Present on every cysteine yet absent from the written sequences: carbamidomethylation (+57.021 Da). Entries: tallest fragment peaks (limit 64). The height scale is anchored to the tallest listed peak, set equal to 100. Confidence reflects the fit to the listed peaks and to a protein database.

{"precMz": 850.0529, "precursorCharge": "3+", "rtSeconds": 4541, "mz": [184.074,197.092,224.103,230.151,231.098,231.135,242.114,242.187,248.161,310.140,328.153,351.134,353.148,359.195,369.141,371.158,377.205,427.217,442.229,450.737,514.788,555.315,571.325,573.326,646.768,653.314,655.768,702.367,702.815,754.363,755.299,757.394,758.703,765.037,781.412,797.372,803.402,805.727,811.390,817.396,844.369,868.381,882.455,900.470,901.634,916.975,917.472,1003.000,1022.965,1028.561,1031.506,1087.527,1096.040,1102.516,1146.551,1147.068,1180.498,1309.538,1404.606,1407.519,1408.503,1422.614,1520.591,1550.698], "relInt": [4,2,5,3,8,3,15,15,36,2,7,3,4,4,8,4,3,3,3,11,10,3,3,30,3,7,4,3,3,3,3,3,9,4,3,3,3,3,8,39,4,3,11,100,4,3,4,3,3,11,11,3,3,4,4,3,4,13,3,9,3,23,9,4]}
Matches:
- GTTEGGDHLS[Phospho]NEELKPTEPVETK - 99%
Monoisotopic mass: 2547.1378 Da
Explained intensity: 84%
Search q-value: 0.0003
Protein: ADP-ribosylation factor GTPase-activating protein 1 (CELE_K02B12.7, P90904)
Position in protein: 326-348
Protein's organism: Caenorhabditis elegans
Observed mass: 2547.137 Da
Order not shown by the fragments: G1-H8, N11-E13, P16-T17, P19-V20, T22-K23
Fragment annotation: 900.470 -> y8 | 817.396 -> prec-H3PO4³⁺ | 248.161 -> y2 | 573.326 -> y5 | 1422.614 -> b14-H3PO4 | 242.187 -> int(LK) | 242.114 -> b3-H2O | 1309.538 -> b13-H3PO4 | 450.737 -> y8²⁺ | 1031.506 -> y19-H3PO4²⁺ | 882.455 -> y8-H2O | 1028.561 -> y9 | 514.788 -> y9²⁺ | 1407.519 -> b13 | 1520.591 -> b14 | 369.141 -> b8-H2O²⁺ | 231.098 -> int(TE) | 328.153 -> int(PTE) | 653.314 -> int(PTEPVE) | 1180.498 -> b12-H3PO4 | 917.472 -> y16-H3PO4²⁺ isotope | 359.195 -> y3-H2O | 1146.551 -> y21-H3PO4²⁺ | 1550.698 -> b15-H3PO4 | 844.369 -> prec-NH3³⁺ | 371.158 -> b4-H2O | 1096.040 -> y20-H3PO4²⁺ | 868.381 -> b9 | 755.299 -> b8 | 757.394 -> y13²⁺ | 916.975 -> y16-H3PO4²⁺ | 231.135 -> y2-NH3 | 230.151 -> y2-H2O | 571.325 -> y10²⁺ | 1003.000 -> y18-H3PO4²⁺ | 702.367 -> y6 | 427.217 -> int(TEPV) | 377.205 -> y3 | 555.315 -> y5-H2O | 442.229 -> y8-NH3²⁺ | 310.140 -> int(PTE-H2O)

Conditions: Sample: Caenorhabditis elegans. Sample details: material: whole animals, neuronal proteins labelled by TurboID; genotype: pan-neuronal pkc-1(A160E) gain of function; pan-neuronal TurboID; time: young adult; extract: streptavidin-enriched proteins, phosphopeptides. Enzymatic digestion was performed using trypsin. Acquisition details: instrument Q Exactive HF, fragmentation HCD.